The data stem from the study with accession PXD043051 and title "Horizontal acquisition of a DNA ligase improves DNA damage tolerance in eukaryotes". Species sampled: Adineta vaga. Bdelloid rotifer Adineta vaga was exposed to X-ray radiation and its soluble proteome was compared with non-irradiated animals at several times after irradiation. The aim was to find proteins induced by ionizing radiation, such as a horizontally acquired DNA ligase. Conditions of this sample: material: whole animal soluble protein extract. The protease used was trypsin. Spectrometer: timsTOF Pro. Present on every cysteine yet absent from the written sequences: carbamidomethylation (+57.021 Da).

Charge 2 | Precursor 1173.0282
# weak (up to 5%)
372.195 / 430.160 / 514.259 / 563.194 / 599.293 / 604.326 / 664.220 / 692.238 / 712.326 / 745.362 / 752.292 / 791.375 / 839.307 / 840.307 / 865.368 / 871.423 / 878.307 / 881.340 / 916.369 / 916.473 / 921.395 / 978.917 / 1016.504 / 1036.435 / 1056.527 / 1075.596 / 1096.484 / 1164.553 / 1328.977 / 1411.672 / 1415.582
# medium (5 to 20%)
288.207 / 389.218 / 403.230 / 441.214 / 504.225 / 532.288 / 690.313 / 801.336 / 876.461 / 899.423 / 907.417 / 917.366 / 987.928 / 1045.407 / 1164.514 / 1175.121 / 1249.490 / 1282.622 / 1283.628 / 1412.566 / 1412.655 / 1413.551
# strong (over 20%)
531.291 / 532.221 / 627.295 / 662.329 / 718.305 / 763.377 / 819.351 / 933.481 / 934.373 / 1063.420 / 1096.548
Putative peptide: (-17.03)-QLFCWTDEWYGLTMQDIR - 99%
Modified residues: cyclisation to pyroglutamate on the N-terminus
Calculated monoisotopic mass: 2344.0293 Da
Precursor mass error: +5.4 ppm
Explained intensity: 78%
Bond coverage: 14 of 17
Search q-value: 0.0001
Order not fixed by the main ion series: Q1-F3, I17-R18
Ions assigned: 288.207 = y2+, 372.195 = b3+, 403.230 = y3+, 504.225 = a4+, 514.259 = y4-NH3+, 531.291 = y4+, 532.221 = b4+, 563.194 = int. CWTD, 662.329 = y5+, 718.305 = b5+, 745.362 = y6-H2O+, 763.377 = y6+, 801.336 = b6-H2O+, 819.351 = b6+, 876.461 = y7+, 907.417 = y14++, 916.369 = b7-H2O+, 933.481 = y8+, 934.373 = b7+, 978.917 = y15-NH3++, 1045.407 = b8-H2O+, 1063.420 = b8+, 1096.548 = y9+, 1164.514 = parent-NH3++, 1249.490 = b9+, 1282.622 = y10+, 1283.628 = y10+ iso1, 1411.672 = y11+, 1412.566 = b10+